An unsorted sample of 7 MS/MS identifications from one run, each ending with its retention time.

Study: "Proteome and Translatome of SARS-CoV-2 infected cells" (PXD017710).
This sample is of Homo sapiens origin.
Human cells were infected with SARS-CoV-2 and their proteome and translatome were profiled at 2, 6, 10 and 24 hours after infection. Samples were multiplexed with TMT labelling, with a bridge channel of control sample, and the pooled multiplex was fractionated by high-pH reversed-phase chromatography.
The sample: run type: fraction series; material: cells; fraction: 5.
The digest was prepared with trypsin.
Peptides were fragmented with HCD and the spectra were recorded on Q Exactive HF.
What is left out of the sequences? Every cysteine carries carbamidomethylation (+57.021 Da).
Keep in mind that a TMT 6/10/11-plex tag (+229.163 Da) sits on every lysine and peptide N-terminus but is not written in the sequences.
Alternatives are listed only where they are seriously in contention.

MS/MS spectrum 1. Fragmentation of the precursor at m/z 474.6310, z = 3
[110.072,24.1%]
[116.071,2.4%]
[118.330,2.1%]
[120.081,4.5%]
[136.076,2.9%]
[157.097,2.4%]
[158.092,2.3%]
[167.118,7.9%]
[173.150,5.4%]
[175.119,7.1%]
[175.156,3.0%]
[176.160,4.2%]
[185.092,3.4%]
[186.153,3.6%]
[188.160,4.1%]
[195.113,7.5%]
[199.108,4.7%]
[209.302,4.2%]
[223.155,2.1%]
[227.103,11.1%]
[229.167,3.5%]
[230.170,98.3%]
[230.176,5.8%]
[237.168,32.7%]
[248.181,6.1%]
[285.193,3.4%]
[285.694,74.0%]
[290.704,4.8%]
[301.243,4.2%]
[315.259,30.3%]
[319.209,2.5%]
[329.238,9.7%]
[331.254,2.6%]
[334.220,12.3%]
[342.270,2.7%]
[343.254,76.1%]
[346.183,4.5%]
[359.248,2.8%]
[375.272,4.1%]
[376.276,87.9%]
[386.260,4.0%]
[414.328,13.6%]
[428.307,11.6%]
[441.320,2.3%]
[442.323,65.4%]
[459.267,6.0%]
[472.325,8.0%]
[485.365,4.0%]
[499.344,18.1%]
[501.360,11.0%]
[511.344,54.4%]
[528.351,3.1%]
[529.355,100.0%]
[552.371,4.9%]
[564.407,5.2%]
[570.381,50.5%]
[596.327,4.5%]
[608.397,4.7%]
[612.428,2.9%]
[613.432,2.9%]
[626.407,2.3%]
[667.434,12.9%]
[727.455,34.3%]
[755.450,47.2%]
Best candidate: LVSPEPPPK
Reliability: 0.99
Fragment ions:
157.097	internal-SP-28
167.118	internal-PP-28
185.092	internal-SP
195.113	internal-PP
199.108	internal-PE-28
227.103	internal-PE
230.170	cleaved tag
237.168	y2^2+
285.694	y3^2+
315.259	a1
334.220	y4^2+
343.254	b1
359.248	y1-17
376.276	y1
414.328	a2
442.323	b2
501.360	a3
511.344	b3-18
529.355	b3
552.371	y3-18
570.381	y3
608.397	b4-18
626.407	b4
667.434	y4
727.455	a5
755.450	b5
Retention time: 57.1 min

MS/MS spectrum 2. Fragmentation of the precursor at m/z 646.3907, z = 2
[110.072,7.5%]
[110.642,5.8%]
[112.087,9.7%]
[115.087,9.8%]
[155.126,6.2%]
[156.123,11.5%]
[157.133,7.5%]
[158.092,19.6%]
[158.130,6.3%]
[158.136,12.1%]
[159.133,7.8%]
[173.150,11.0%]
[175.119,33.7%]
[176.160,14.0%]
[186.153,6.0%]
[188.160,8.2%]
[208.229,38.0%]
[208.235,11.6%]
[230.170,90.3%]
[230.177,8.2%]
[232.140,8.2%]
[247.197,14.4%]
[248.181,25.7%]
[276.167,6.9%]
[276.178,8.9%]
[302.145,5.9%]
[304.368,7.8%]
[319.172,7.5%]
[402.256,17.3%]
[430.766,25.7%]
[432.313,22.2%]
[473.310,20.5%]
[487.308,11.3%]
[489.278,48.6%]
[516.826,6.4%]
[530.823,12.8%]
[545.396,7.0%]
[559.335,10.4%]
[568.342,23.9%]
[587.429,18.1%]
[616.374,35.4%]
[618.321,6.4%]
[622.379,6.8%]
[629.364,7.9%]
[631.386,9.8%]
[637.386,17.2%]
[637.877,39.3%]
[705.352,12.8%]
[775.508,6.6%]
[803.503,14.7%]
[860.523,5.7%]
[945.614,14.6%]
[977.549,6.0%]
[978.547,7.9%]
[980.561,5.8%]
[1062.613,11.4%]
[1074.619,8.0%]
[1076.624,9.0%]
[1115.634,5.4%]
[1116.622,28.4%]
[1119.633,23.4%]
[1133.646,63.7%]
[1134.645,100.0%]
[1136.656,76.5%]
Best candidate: KSEGLSGR
Reliability: 0.99
Fragment ions:
112.087	imm. R-17
158.092	y1-17
175.119	y1
230.170	cleaved tag
232.140	y2
302.145	y3-17
319.172	y3
430.766	b4^2+
487.308	b5^2+
489.278	y5
530.823	b6^2+
559.335	b7^2+
587.429	b1
618.321	y6
637.386	precursor-18^2+
637.877	precursor-17^2+
705.352	y7
775.508	a3
803.503	b3
860.523	b4
Retention time: 12.5 min

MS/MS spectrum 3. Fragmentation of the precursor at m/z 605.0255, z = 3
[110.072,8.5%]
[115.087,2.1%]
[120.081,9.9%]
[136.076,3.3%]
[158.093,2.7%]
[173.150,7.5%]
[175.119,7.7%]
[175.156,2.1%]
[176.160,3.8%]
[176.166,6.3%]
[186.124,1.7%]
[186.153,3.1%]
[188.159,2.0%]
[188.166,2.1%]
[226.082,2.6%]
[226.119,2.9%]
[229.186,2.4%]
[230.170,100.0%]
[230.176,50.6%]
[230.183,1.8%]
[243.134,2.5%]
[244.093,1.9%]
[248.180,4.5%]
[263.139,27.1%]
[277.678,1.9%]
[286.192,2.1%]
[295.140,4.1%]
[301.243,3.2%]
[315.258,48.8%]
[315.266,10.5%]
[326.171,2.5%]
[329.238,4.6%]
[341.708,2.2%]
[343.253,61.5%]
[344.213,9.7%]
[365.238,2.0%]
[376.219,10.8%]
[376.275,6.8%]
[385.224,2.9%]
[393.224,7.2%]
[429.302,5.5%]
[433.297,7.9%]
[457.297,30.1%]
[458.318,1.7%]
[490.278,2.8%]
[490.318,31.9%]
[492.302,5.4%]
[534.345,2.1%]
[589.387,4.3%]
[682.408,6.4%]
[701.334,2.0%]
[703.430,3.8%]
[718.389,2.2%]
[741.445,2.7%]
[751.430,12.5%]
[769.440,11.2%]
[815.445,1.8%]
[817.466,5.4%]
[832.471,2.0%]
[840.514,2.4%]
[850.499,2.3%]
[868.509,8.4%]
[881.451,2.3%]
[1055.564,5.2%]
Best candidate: NLPQSVIENVGGK
Reliability: 0.99
Fragment ions:
230.170	cleaved tag
344.213	b1
376.275	y1
429.302	a2
433.297	y2
457.297	b2
490.318	y3
589.387	y4
682.408	b4
703.430	y5
741.445	a5
751.430	b5-18
769.440	b5
815.445	y6-17
832.471	y6
840.514	a6
850.499	b6-18
868.509	b6
Retention time: 85.2 min

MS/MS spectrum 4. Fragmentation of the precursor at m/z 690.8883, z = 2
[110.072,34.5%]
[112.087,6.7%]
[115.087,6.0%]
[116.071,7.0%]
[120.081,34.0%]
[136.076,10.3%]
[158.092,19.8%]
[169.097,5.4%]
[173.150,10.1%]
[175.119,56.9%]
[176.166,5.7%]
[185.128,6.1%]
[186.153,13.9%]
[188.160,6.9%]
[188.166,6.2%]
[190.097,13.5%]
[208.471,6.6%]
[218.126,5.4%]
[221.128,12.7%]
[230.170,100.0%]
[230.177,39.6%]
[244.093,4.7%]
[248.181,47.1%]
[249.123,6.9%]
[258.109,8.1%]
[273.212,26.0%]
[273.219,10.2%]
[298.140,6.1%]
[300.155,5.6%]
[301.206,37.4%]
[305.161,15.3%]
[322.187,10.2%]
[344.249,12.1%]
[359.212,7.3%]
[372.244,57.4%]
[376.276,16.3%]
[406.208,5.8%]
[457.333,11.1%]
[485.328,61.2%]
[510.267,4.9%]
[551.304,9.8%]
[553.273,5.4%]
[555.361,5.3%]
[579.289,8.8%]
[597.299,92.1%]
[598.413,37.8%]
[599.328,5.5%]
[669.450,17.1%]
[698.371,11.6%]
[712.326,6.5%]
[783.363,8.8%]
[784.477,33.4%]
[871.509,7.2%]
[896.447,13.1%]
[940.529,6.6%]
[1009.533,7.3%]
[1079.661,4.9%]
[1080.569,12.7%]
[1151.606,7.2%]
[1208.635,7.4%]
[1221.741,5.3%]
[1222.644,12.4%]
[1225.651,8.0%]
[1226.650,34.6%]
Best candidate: AAIIADSSTFR
Reliability: 0.99
Fragment ions:
112.087	imm. R-17
120.081	imm. F
158.092	y1-17
175.119	y1
185.128	internal-AI
221.128	internal-TF-28
230.170	cleaved tag
249.123	internal-TF
273.212	a1
300.155	internal-IAD
301.206	b1
305.161	y2-17
322.187	y2
344.249	a2
372.244	b2
406.208	y3-17
457.333	a3
485.328	b3
510.267	y4
579.289	y5-18
597.299	y5
598.413	b4
669.450	b5
712.326	y6
783.363	y7
784.477	b6
871.509	b7
896.447	y8
940.529	b8-18
1009.533	y9
1080.569	y10
Retention time: 63.3 min

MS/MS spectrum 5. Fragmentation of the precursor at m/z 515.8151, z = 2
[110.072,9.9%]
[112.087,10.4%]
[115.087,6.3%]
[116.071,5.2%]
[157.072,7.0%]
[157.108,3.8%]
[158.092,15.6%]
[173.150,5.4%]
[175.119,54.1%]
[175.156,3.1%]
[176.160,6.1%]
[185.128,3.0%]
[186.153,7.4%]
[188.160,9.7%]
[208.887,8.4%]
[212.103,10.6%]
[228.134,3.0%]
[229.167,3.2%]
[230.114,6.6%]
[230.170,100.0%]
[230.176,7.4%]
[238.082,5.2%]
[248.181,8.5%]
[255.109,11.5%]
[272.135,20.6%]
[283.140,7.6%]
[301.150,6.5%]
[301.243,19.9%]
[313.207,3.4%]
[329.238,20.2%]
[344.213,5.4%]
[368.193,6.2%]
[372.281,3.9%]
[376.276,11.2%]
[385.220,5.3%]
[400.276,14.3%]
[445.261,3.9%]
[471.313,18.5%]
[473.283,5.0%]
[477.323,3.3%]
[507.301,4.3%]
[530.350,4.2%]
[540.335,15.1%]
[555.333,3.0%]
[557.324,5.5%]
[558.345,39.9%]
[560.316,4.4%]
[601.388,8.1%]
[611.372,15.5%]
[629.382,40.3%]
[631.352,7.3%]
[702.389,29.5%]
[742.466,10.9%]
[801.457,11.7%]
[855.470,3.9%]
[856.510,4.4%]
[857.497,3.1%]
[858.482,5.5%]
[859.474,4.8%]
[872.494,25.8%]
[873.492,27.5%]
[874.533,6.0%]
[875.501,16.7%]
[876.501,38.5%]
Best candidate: VAASALNR
Reliability: 0.99
Fragment ions:
112.087	imm. R-17
157.108	y1-18
158.092	y1-17
175.119	y1
185.128	internal-AL
212.103	internal-AAS-18
228.134	internal-LN
230.114	internal-AAS
230.170	cleaved tag
272.135	y2-17
301.150	internal-AASA
301.243	a1
329.238	b1
372.281	a2
385.220	y3-17
400.276	b2
471.313	b3
473.283	y4
507.301	precursor-17^2+
530.350	a4
540.335	b4-18
558.345	b4
560.316	y5
601.388	a5
611.372	b5-18
629.382	b5
631.352	y6
702.389	y7
742.466	b6
856.510	b7
Retention time: 25.1 min

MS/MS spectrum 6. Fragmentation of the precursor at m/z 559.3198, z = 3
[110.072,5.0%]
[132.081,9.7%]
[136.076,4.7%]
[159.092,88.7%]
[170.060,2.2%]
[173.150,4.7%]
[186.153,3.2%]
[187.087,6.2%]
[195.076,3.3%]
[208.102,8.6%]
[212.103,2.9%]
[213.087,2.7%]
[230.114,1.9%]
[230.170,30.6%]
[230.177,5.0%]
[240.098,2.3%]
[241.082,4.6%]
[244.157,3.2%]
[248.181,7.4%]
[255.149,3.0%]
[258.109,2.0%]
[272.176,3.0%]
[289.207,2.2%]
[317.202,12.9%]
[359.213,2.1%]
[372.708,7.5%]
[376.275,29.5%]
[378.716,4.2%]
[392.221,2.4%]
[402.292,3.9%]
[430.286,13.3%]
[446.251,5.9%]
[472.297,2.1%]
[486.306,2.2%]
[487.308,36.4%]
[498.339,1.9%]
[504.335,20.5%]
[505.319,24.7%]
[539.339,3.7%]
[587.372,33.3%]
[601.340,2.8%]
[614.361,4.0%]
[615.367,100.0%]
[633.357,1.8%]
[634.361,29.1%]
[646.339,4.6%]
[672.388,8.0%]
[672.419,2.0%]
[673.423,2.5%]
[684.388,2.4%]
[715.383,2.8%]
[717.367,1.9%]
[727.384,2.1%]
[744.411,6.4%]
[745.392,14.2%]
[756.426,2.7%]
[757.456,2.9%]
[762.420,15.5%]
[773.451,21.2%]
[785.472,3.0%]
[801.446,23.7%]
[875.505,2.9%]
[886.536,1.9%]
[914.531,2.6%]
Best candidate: SLGQWLQEEK
Reliability: 0.99
Fragment ions:
159.092	imm. W
230.114	internal-QE-28
230.170	cleaved tag
240.098	internal-QE-18
244.157	y2-18^2+
258.109	internal-QE
289.207	a1
317.202	b1
372.708	y4-18^2+
376.275	y1
402.292	a2
430.286	b2
487.308	b3
505.319	y2
587.372	a4
615.367	b4
634.361	y3
744.411	y4-18
745.392	y4-17
762.420	y4
773.451	a5
801.446	b5
875.505	y5
886.536	a6
914.531	b6
Retention time: 92.8 min

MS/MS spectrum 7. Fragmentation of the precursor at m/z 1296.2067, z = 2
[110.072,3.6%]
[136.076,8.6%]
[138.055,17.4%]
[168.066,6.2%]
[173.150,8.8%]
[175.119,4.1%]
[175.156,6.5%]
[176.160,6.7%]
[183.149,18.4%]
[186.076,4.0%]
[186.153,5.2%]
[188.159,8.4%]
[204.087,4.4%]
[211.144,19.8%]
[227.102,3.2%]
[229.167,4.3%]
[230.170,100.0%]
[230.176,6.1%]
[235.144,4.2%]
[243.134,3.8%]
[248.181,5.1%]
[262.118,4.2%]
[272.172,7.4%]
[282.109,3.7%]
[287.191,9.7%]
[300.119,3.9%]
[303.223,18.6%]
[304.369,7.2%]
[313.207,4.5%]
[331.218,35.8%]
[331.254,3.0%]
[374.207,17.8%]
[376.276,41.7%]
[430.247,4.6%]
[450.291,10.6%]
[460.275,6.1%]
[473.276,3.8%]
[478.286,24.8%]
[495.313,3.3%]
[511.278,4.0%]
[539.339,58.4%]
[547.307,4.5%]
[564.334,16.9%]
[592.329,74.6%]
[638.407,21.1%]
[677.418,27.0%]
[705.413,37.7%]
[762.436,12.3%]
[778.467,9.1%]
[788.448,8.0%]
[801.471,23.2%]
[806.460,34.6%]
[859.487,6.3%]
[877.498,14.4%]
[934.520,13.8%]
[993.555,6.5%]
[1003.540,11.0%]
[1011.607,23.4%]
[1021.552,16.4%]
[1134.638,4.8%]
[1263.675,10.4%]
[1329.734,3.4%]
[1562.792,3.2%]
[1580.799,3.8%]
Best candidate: TFNLTAGSLESTEPIYVYK
Reliability: 0.99
Fragment ions:
136.076	imm. Y
183.149	internal-PI-28
211.144	internal-PI
227.102	internal-EP
230.170	cleaved tag
243.134	internal-LE
262.118	internal-FN
303.223	a1
331.218	b1
374.207	internal-PIY
376.276	y1
450.291	a2
460.275	b2-18
473.276	internal-PIYV
478.286	b2
539.339	y2
564.334	a3
592.329	b3
638.407	y3
677.418	a4
705.413	b4
778.467	a5
788.448	b5-18
801.471	y4
806.460	b5
859.487	b6-18
877.498	b6
934.520	b7
993.555	a8
1003.540	b8-18
1011.607	y6
1021.552	b8
1134.638	b9
1263.675	b10
1562.792	b13-18
1580.799	b13
Retention time: 123.7 min